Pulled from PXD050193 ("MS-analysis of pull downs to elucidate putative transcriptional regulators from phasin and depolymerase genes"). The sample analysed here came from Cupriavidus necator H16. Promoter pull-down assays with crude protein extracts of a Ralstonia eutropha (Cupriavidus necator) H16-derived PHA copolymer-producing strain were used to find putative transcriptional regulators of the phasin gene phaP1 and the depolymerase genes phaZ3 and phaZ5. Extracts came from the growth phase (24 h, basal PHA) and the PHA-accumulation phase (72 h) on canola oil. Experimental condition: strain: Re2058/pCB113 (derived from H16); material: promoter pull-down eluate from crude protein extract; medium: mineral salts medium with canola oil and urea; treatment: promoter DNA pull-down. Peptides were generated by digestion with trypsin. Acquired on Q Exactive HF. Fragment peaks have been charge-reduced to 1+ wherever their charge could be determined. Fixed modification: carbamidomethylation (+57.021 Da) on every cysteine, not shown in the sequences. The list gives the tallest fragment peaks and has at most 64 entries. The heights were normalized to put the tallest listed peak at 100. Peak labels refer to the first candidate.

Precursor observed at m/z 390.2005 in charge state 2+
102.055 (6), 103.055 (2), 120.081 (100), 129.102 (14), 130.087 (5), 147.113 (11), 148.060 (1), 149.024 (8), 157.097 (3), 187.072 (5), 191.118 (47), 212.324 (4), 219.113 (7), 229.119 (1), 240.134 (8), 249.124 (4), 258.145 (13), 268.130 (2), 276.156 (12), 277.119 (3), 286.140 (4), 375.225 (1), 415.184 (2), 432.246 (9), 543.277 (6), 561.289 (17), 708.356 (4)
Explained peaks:
m/z 120.081: imm. F
m/z 191.118: a2+
m/z 561.289: y5+
m/z 129.102: y1-H2O+
m/z 258.145: y2-H2O+
m/z 276.156: y2+
m/z 147.113: y1+
m/z 432.246: y4+
m/z 219.113: b2+
m/z 102.055: imm. E
m/z 543.277: y5-H2O+
m/z 130.087: y1-NH3+
m/z 187.072: int(EG)
m/z 708.356: y6+
m/z 286.140: int(EGV)
m/z 249.124: int(FE-CO)
m/z 157.097: int(GV)
m/z 277.119: int(FE)
m/z 268.130: int(EGV-H2O)
m/z 415.184: int(EGVE)
m/z 229.119: int(VE)
m/z 375.225: y3+
Top hit: AFEGVEK (near certain)
Elemental formula: C35H54N8O12 | Monoisotopic mass: 778.3861 Da | Mass error: +0.4 ppm | Explained intensity: 92% | Protein's organism: Cupriavidus necator | Residues whose order the peaks leave open: none